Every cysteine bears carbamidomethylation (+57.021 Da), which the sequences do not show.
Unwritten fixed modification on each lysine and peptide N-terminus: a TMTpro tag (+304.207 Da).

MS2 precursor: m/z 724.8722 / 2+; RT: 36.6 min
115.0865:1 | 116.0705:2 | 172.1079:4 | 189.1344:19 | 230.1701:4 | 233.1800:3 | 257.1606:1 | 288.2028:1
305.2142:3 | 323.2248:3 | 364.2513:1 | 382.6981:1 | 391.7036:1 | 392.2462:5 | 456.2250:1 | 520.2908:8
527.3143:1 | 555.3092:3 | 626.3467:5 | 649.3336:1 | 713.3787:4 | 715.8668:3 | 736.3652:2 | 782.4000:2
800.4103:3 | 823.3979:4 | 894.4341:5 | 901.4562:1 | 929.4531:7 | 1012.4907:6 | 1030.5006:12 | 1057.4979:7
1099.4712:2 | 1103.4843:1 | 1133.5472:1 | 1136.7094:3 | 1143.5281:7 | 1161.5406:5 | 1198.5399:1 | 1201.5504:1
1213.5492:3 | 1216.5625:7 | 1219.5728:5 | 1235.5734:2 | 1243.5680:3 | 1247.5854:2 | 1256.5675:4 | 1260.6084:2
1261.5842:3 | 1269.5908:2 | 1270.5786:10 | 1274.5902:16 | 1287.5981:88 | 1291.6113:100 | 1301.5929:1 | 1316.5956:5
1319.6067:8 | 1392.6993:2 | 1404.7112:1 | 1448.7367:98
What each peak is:
y1: 189.1344
y2: 288.2028
y4: 520.2908
y5: 649.3336
y6: 736.3652
y7: 823.3979
y8: 894.4341
y9: 1057.4979
b1: 392.2462
b2: 555.3092
b3: 626.3467
b4: 713.3787
b5: 800.4103
b6: 929.4531
b7: 1030.5006
b8: 1161.5406
b9: 1260.6084
y1-NH3: 172.1079
b5-H2O: 782.4000
b7-H2O: 1012.4907
b8-H2O: 1143.5281
a1: 364.2513
a2: 527.3143
a6: 901.4562
a8: 1133.5472
p-H2O++: 715.8668
p: 1448.7367
intact tag: 305.2142
Candidate: SYASSETMVR[Methyl]
Reliability: fairly high, 90%
Theoretical neutral mass: 1447.7302 Da
Protein: Glial fibrillary acidic protein (Gfap, P47819)
Neutral mass: 1447.730 Da
Residues the ladder does not order: none

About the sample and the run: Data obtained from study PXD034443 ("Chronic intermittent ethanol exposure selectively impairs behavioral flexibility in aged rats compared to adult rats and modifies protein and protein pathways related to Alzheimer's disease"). Sample: Rattus norvegicus. Conditions of this sample: material: hippocampus; time: aged (70 weeks old at start); tmt mix: ethanol gavage and water gavage rats; fraction: 19. The proteins underwent trypsin digestion. The mass spectrometer used for acquisition was Q Exactive HF.